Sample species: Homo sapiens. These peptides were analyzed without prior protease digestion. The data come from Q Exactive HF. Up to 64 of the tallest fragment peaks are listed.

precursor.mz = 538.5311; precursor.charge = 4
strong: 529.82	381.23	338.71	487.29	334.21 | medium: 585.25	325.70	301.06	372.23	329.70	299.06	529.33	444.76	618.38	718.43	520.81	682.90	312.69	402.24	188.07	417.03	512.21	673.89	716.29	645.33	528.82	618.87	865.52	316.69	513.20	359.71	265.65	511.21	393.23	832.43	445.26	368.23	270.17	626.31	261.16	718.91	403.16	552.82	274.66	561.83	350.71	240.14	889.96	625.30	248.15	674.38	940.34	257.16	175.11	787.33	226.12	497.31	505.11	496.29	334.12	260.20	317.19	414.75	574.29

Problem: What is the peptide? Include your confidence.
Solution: {"(+42.01)-SDKPDMAEIEKFDKSKLK": "99%"}

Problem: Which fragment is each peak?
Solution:
m/z 260.20: y2
m/z 350.71: y6-H2O++
m/z 497.31: y8++
m/z 552.82: y9-H2O++
m/z 561.83: y9++
m/z 585.25: b5
m/z 618.38: y10++
m/z 618.87: y10++ 13C
m/z 673.89: y11-H2O++
m/z 674.38: y11-NH3++
m/z 682.90: y11++
m/z 716.29: b6
m/z 718.43: y6
m/z 787.33: b7
m/z 832.43: y14-H2O++
m/z 865.52: y7
m/z 889.96: y15++

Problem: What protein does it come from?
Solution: Thymosin beta-4 (TMSB4X, P62328), residues 2 to 19.

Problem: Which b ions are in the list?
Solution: b5, b6 and b7.

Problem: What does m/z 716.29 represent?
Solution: The peak at m/z 716.29 is b6: the first 6 residues (SDKPDM), charge 1+.

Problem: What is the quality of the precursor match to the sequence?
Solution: The expected m/z is 538.5305, making the error +1.1 ppm.